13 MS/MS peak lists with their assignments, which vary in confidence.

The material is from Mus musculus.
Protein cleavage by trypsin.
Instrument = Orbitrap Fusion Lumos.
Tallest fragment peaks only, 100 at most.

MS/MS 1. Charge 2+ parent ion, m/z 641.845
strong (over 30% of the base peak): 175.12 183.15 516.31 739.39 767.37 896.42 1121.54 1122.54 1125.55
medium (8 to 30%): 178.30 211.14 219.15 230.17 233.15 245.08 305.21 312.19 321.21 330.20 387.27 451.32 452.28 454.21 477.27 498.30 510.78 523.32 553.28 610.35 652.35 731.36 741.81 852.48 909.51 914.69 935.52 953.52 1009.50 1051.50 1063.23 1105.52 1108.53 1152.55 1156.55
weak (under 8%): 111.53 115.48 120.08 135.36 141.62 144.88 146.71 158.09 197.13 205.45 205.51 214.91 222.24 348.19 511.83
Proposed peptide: [+304.2071]-C[+45.9877]VVDELVR
Confidence in the match: good
Source protein: Probable cysteine--tRNA ligase, mitochondrial (Cars2, Q8BYM8); Residues: 470-477; Organism: Mus musculus
Fragment annotation: 175.12: y(1), 387.27: y(3), 516.31: y(4), 454.21: b(1), 553.28: b(2), 652.35: b(3), 767.37: b(4), 896.42: b(5), 1009.50: b(6), 158.09: y(1)-NH3, 498.30: y(4)-H2O, 305.21: whole tag

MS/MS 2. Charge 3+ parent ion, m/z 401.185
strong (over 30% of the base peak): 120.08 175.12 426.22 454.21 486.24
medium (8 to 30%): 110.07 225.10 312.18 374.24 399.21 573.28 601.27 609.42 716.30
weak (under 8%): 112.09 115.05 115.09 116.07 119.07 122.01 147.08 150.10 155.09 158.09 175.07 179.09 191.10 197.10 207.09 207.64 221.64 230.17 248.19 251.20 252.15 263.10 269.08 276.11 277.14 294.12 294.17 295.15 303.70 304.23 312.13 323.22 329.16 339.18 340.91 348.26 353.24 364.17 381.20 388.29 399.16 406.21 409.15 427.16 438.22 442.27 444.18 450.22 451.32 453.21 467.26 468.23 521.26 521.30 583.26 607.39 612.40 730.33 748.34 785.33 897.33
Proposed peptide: [+304.2071]-C[+45.9877]FDSSHR
Confidence in the match: good
Source protein: Ectonucleotide pyrophosphatase/phosphodiesterase family member 3 (Enpp3, Q6DYE8); Residues: 58-64; Organism: Mus musculus
Fragment annotation: 175.12: y(1), 312.18: y(2), 399.21: y(3), 486.24: y(4), 748.34: y(6), 454.21: b(1), 716.30: b(3), 158.09: y(1)-NH3, 294.17: y(2)-H2O, 295.15: y(2)-NH3, 381.20: y(3)-H2O, 191.10: y(3)-H2O(2+), 468.23: y(4)-H2O, 583.26: y(5)-H2O, 730.33: y(6)-H2O, 785.33: b(4)-H2O, 426.22: a(1), 573.28: a(2), 601.27: p(2+), 147.08: SS-CO internal, 175.07: SS internal, 197.10: SH-CO internal, 207.09: SH-H2O internal, 225.10: SH internal, 263.10: FD internal, 294.12: SSH-H2O internal, 312.13: SSH internal, 427.16: DSSH internal, 110.07: Imm-H, 112.09: Imm-R-NH3, 120.08: Imm-F

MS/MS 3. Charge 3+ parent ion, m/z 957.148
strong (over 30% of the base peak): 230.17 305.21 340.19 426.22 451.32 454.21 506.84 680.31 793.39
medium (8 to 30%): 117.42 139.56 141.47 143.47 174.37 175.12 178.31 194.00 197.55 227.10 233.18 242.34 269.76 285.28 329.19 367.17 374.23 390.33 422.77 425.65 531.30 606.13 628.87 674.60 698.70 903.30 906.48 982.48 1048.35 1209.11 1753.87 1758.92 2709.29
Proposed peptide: [+304.2071]-C[+45.9877]PEILSDESSSDEDEK[+304.2071]K[+304.2071]
Confidence in the match: good
Source protein: Protein DEK (Dek, Q7TNV0); Residues: 226-242; Organism: Mus musculus
Fragment annotation: 451.32: y(1), 506.84: y(3)(2+), 628.87: y(5)(2+), 982.48: y(12)(2+), 454.21: b(1), 680.31: b(3), 793.39: b(4), 906.48: b(5), 426.22: a(1), 340.19: PEI internal, 305.21: whole tag

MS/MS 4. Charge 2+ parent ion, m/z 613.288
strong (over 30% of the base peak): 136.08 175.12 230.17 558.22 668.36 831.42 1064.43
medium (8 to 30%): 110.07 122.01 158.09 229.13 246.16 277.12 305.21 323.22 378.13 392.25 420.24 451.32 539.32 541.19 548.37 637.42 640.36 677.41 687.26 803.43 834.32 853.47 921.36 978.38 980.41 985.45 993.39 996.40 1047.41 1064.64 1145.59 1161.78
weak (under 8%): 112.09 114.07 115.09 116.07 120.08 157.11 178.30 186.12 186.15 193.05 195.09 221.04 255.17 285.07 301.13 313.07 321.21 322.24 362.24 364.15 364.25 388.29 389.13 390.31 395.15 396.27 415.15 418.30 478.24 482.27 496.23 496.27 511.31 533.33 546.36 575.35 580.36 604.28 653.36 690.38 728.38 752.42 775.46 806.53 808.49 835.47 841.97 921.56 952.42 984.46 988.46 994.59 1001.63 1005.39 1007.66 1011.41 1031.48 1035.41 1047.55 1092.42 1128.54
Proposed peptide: [+304.2071]-SFEYC[+45.9877]AR
Confidence in the match: good
Source protein: Mitochondrial Rho GTPase 1 (Rhot1, Q8BG51); Residues: 516-522; Organism: Mus musculus
Fragment annotation: 175.12: y(1), 246.16: y(2), 395.15: y(3), 558.22: y(4), 687.26: y(5), 834.32: y(6), 392.25: b(1), 539.32: b(2), 668.36: b(3), 831.42: b(4), 980.41: b(5), 157.11: y(1)-H2O, 158.09: y(1)-NH3, 229.13: y(2)-NH3, 378.13: y(3)-NH3, 541.19: y(4)-NH3, 364.25: a(1), 511.31: a(2), 640.36: a(3), 803.43: a(4), 952.42: a(5), 604.28: p-H2O(2+), 193.05: C[+45.9877]A-CO internal, 221.04: C[+45.9877]A internal, 277.12: FE internal, 285.07: YC[+45.9877]-CO internal, 313.07: YC[+45.9877] internal, 112.09: Imm-R-NH3, 120.08: Imm-F, 136.08: Imm-Y, 305.21: whole tag

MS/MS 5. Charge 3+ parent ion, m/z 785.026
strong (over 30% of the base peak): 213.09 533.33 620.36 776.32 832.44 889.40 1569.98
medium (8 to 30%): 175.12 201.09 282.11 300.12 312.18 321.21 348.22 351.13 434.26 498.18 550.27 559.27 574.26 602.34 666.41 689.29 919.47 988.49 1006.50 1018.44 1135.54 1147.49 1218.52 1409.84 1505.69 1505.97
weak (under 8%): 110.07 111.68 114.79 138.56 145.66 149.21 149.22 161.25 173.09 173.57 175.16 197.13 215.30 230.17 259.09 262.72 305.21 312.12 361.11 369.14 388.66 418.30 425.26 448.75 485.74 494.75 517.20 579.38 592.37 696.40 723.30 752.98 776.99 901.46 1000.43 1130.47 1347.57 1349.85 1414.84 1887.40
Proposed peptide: [+304.2071]-EVSPDSSEAEELSDC[+45.9877]LHR
Confidence in the match: good
Source protein: Chloride channel CLIC-like protein 1 (Clcc1, Q99LI2); Residues: 53-70; Organism: Mus musculus
Fragment annotation: 175.12: y(1), 312.18: y(2), 425.26: y(3), 574.26: y(4), 689.29: y(5), 776.32: y(6), 388.66: y(6)(2+), 889.40: y(7), 1018.44: y(8), 1147.49: y(9), 1218.52: y(10), 1347.57: y(11), 434.26: b(1), 533.33: b(2), 620.36: b(3), 832.44: b(5), 919.47: b(6), 1006.50: b(7), 1135.54: b(8), 1000.43: y(8)-H2O, 1130.47: y(9)-NH3, 602.34: b(3)-H2O, 901.46: b(6)-H2O, 988.49: b(7)-H2O, 592.37: a(3), 173.09: EA-CO internal, 201.09: EA internal, 213.09: PD internal, 259.09: EE internal, 282.11: SPD-H2O internal, 300.12: SPD internal, 110.07: Imm-H, 305.21: whole tag

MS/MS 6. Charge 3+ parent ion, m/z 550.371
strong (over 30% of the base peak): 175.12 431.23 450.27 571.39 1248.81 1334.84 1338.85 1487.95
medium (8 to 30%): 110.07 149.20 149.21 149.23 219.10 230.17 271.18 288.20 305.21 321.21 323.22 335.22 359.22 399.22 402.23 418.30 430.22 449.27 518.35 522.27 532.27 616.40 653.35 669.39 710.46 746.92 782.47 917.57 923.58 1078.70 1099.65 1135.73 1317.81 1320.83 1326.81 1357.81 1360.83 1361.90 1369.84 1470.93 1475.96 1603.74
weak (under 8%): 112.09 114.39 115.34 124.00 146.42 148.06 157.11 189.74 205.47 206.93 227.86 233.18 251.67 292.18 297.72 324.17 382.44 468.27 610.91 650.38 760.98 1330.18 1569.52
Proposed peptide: (tmtpro)-LIK(tmtpro)DGLIIR
Confidence in the match: fair
Fragment annotation: 175.12: y(1), 288.20: y(2), 571.39: y(5), 616.40: y(8)(2+), 418.30: b(1), 1078.70: b(4), 1135.73: b(5), 1248.81: b(6), 1361.90: b(7), 157.11: y(1)-H2O, 271.18: y(2)-NH3, 669.39: y(6)-NH3, 112.09: Imm-R-NH3, 305.21: whole tag

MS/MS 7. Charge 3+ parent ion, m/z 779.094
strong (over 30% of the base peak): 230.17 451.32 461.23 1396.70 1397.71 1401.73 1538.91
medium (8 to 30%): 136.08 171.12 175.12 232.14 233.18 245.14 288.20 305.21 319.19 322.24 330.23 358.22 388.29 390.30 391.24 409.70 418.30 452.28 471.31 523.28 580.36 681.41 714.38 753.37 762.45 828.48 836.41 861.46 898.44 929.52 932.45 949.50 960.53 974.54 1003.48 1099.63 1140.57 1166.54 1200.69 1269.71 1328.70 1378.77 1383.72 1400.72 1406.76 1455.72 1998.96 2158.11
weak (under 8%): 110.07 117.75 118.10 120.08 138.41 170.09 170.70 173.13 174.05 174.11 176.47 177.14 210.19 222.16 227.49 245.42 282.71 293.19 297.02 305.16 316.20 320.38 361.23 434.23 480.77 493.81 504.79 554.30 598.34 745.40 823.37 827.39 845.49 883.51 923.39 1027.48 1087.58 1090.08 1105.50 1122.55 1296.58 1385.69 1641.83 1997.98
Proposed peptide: unidentified

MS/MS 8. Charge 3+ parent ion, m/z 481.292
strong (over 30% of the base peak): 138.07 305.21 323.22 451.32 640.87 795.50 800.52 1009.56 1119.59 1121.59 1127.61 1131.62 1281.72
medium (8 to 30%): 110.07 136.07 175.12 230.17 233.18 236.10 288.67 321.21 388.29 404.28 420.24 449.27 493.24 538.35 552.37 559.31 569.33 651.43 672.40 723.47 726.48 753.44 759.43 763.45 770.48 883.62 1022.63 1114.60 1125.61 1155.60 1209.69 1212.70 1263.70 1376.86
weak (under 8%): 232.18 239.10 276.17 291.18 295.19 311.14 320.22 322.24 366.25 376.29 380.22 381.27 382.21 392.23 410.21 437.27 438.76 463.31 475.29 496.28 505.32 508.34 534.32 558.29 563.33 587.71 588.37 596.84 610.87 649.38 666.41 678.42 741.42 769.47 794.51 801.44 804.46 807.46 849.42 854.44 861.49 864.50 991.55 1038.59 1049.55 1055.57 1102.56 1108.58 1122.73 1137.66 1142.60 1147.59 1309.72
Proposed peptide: (tmtpro)-DRLSQSK(tmtpro)
Confidence in the match: good
Modified residues: a TMTpro tag on the N-terminus and a TMTpro tag on K7; Formula: C49[13C]14H110N14[15N]4O19; Monoisotopic mass: 1440.8546 Da; Intensity explained: 16%; Bonds covered: 6 of 6; Source protein: Eukaryotic translation initiation factor 3 subunit B (Eif3b, Q8JZQ9); Residues: 724-730; Organism: Mus musculus; Stretches of unproven order: none
Fragment annotation: 451.32: y(1), 538.35: y(2), 666.41: y(3), 753.44: y(4), 1022.63: y(6), 420.24: b(1), 288.67: b(2)(2+), 991.55: b(6), 496.28: b(6)(2+), 649.38: y(3)-NH3, 559.31: b(2)-NH3, 672.40: b(3)-NH3, 759.43: b(4)-NH3, 380.22: b(4)-NH3(2+), 475.29: p-H2O(3+), 305.21: whole tag

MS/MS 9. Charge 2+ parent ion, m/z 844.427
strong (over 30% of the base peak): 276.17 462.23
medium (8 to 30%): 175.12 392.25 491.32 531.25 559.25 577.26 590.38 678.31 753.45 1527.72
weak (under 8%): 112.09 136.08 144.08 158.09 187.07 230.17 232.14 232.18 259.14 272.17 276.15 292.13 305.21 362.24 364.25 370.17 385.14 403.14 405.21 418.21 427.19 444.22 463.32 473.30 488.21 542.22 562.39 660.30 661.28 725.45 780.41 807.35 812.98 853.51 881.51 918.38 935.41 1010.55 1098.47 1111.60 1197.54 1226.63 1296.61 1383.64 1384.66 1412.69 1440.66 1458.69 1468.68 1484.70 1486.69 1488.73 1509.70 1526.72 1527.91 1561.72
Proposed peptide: no confident match

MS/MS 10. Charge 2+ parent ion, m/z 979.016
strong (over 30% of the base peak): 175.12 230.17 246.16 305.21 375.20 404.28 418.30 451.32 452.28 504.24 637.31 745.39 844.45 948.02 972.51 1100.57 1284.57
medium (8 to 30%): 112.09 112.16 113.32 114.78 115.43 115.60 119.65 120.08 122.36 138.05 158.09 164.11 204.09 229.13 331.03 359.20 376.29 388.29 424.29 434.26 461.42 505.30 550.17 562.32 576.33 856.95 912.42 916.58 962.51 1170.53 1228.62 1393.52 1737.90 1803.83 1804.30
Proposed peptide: unknown

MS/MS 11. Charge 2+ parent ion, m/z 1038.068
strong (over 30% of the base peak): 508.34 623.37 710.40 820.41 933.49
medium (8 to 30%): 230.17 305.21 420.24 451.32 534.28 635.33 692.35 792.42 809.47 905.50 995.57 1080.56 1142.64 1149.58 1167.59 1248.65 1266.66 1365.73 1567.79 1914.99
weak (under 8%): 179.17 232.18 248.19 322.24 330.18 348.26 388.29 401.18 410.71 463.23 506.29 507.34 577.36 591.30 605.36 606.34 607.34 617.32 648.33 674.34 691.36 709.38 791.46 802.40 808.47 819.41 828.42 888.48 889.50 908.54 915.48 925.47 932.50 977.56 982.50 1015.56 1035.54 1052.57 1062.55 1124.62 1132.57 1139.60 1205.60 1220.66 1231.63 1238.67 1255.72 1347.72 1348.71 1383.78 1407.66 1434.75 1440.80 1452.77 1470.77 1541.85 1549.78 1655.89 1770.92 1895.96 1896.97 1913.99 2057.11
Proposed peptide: not identified

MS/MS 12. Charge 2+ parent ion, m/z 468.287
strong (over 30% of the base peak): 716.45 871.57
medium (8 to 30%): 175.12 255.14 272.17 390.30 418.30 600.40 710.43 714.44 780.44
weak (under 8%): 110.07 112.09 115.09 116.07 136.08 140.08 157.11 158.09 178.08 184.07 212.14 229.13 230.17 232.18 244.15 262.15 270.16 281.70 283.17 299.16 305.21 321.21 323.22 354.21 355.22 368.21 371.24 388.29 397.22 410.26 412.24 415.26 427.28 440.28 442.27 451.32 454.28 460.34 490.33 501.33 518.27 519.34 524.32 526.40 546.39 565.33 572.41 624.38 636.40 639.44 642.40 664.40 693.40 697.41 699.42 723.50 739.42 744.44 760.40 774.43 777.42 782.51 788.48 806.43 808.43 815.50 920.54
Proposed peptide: unidentified

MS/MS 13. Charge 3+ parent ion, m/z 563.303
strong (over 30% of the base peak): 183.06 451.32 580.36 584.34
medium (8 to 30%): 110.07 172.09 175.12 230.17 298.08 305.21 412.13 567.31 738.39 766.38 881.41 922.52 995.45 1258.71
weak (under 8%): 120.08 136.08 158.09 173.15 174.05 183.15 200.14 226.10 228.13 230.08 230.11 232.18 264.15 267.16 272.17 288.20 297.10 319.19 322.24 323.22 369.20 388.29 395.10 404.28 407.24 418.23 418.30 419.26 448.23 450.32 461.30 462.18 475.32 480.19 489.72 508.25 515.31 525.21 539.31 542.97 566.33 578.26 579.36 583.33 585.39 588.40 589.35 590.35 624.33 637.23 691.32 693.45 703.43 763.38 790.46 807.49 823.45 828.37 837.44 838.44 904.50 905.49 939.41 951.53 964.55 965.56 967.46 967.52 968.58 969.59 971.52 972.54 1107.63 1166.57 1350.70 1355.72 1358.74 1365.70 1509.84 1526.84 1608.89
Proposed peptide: unidentified